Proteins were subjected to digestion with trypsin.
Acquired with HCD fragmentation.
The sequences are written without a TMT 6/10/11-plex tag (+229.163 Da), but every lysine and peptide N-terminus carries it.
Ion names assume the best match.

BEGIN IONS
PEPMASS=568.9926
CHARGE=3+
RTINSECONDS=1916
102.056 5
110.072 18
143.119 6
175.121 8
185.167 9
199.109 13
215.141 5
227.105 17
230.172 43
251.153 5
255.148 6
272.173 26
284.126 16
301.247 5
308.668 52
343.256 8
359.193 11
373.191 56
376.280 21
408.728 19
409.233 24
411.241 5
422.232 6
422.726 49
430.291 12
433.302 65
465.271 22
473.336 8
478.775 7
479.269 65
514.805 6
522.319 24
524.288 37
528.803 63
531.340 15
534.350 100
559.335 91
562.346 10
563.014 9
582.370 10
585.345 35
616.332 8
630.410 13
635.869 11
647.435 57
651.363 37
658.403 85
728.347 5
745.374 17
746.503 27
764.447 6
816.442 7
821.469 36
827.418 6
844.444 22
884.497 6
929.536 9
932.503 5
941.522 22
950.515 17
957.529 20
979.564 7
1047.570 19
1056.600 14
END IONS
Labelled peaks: 175.121 (y1), 272.173 (y2), 409.233 (y3), 522.319 (y4), 651.363 (y5), 764.447 (y6), 821.469 (y7), 411.241 (y7(2+)), 950.515 (y8), 1047.570 (y9), 524.288 (y9(2+)), 343.256 (b1), 430.291 (b2), 559.335 (b3), 658.403 (b4), 884.497 (b6), 941.522 (b7), 255.148 (y2-17), 932.503 (y8-18), 531.340 (a3), 630.410 (a4), 284.126 (internal PEG), 102.056 (E immonium), 110.072 (H immonium), 230.172 (cleaved tag)
Sequence: ISEVPEGIEIHPR, 0.99
PTMs: only the fixed ones; Mass error: +8.8 ppm; Explained intensity: 40%; Backbone bonds with an ion: 12 of 12; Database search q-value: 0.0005; Observed mass: 1703.956 Da; Residues the ladder does not order: none